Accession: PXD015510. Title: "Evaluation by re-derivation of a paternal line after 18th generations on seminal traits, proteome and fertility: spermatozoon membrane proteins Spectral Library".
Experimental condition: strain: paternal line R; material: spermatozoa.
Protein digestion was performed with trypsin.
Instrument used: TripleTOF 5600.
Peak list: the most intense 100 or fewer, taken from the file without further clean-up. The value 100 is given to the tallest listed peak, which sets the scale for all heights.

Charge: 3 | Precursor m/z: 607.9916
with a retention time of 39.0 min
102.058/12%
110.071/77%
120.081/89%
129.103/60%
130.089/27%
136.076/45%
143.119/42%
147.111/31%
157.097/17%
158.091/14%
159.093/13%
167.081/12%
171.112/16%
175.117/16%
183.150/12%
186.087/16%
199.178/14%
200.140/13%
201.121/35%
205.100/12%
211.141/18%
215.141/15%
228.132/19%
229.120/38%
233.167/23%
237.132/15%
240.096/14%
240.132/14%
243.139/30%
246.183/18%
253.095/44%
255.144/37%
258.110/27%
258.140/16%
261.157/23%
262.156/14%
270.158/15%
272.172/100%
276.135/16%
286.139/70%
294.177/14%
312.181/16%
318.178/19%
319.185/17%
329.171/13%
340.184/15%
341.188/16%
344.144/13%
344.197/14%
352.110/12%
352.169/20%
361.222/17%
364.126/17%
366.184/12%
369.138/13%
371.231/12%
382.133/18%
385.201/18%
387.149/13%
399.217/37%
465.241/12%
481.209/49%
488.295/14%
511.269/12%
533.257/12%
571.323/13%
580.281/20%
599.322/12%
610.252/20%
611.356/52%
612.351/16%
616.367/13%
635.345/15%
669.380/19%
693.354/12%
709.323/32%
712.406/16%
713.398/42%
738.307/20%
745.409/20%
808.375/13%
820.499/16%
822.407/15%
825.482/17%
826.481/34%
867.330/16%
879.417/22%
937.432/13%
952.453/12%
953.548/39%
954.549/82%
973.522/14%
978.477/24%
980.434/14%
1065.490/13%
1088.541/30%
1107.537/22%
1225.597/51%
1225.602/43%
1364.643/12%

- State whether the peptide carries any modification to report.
  No.

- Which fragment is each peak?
  147.111: y1 | 246.183: y2 | 616.367: y5 | 745.409: y6 | 973.522: y8 | 1088.541: y9 | 1225.602: y10 | 157.097: b2 | 385.201: b4 | 978.477: b9 | 826.481: y7-18 | 129.103: a2 | 110.071: immonium H

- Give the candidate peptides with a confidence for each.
  VGIDLVHDEVEQELVK (0.99)